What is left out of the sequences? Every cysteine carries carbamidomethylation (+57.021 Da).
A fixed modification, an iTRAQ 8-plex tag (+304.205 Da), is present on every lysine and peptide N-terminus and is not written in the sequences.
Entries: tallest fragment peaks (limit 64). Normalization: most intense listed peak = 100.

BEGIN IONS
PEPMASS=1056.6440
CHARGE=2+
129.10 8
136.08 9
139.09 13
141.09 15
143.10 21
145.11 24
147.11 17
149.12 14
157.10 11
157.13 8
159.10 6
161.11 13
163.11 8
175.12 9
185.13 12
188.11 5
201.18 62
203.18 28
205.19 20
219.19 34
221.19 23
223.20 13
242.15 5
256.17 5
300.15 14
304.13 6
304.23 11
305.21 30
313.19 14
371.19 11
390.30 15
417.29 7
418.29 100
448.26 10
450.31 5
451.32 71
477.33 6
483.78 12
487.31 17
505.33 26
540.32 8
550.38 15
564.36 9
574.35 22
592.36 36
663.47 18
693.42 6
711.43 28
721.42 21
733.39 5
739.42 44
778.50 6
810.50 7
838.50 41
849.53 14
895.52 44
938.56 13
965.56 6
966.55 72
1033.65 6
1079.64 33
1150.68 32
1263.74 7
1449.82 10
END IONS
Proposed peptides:
  LSSFVGAIAIADLVK 99%
Modifications: only the fixed ones
Chemical formula: C84[13C]14H166N22[15N]2O26
Calculated monoisotopic mass: 2111.2816 Da
Backbone bonds with an ion: 14 of 14
Measured neutral mass: 2111.273 Da
Order not shown by the fragments: none
Matched peaks: internal VG-CO at 129.10 | internal VG at 157.10 | internal AI-CO at 157.13 | internal AI at 185.13 | internal GAI at 242.15 | internal IAD at 300.15 | tag ion at 305.21 | internal GAIA at 313.19 | internal AIAD at 371.19 | a1+ at 390.30 | b1+ at 418.29 | y1+ at 451.32 | a2+ at 477.33 | b2-H2O+ at 487.31 | b2+ at 505.33 | y2+ at 550.38 | a3+ at 564.36 | b3-H2O+ at 574.35 | b3+ at 592.36 | y3+ at 663.47 | a4+ at 711.43 | b4-H2O+ at 721.42 | b4+ at 739.42 | y4+ at 778.50 | a5+ at 810.50 | b5+ at 838.50 | y5+ at 849.53 | b6+ at 895.52 | a7+ at 938.56 | b7+ at 966.55 | y7+ at 1033.65 | b8+ at 1079.64 | b9+ at 1150.68 | b10+ at 1263.74 | b12+ at 1449.82

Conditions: The sample was taken from Phaeodactylum tricornutum. The sample: material: cells. Digestion protease: trypsin. Acquisition instrument: LTQ Orbitrap Velos.